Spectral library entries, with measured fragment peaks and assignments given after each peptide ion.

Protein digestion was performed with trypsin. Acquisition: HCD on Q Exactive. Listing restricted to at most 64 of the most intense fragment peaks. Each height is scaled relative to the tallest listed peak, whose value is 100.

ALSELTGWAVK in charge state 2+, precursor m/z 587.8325
101.072 20
102.056 34 immonium E
110.072 31
116.071 11
120.081 90
129.103 60 y1-H2O
130.066 10
130.087 43 y1-NH3
133.044 16
133.061 19
136.076 87
143.119 15
144.081 12
147.113 68 y1
148.061 16
150.128 12
157.134 100 a2
159.092 29 immonium W
171.113 12
173.129 22
175.120 37
183.114 11
183.150 13
185.129 52 b2
185.165 20
187.108 14
187.145 12
189.088 14
197.129 14
199.108 10
199.181 16
201.124 41
211.145 11
213.160 14
215.140 25
217.083 22
227.102 18
227.176 15
229.119 21
240.136 11
242.151 16
243.134 17
258.146 31
272.160 11 b3
275.141 18
276.158 16
288.204 11
317.220 14 y3
325.188 11
344.183 53 internal ELT
346.177 21
422.722 13
509.236 13
560.323 12 y5
578.319 11
654.290 18
661.372 30 y6
672.301 31
697.340 15
757.393 19
774.455 21 y7
785.385 37
810.428 11
990.530 37 y9
Reliability: near certain, 99%